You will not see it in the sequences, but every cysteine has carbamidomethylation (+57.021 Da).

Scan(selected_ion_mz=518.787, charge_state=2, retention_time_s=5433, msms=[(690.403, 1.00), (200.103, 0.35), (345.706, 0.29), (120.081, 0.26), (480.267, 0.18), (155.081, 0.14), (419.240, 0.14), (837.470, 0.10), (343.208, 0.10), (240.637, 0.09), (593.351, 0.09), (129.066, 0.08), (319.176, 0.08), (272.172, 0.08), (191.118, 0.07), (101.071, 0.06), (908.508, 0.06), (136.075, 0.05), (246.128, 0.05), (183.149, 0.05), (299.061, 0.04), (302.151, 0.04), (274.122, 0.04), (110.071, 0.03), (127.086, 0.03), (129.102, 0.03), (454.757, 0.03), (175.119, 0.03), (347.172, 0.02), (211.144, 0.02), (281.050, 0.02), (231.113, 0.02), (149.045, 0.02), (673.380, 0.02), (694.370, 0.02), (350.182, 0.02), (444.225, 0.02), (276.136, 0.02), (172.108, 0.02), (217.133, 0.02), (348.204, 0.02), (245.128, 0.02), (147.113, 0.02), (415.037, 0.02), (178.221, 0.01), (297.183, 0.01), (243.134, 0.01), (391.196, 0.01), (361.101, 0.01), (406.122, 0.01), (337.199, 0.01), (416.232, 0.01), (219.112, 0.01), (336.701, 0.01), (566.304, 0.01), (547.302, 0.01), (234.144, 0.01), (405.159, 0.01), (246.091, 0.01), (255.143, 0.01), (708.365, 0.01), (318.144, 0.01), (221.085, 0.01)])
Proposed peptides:
#1 GAAFPLHAPR [99%]
Modifications: none
Explained intensity: 80%
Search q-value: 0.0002
From protein: Regulator of G-protein signaling 9-binding protein (RGS9BP, Q6ZS82)
Position in protein: 100-109
Protein's organism: Homo sapiens
Peptide ends: one end was not made by the enzyme
Fragment ions: {"101.071": "a2", "110.071": "Imm-H", "120.081": "Imm-F", "129.066": "b2", "172.108": "a3", "175.119": "y1", "183.149": "internal PL-CO", "191.118": "internal AF-CO", "200.103": "b3", "211.144": "internal PL", "217.133": "internal FP-CO", "219.112": "internal AF", "245.128": "internal FP", "255.143": "y2-NH3", "272.172": "y2", "297.183": "y5²⁺", "319.176": "a4", "343.208": "y3", "345.706": "y6²⁺", "347.172": "b4", "348.204": "internal PLH", "416.232": "a5", "419.240": "y7²⁺", "444.225": "b5", "454.757": "y8²⁺", "480.267": "y4", "593.351": "y5", "673.380": "y6-NH3", "690.403": "y6", "694.370": "b7", "837.470": "y7", "908.508": "y8"}

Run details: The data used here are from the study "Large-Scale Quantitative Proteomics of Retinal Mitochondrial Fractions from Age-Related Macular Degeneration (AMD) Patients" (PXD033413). The sample was obtained from Homo sapiens. Conditions of this sample: material: retinal pigment epithelium, organelle-enriched fraction; clinical group: early AMD (Minnesota Grading System stage 2). Digestion was done with trypsin. Instrument used: Orbitrap Fusion Lumos.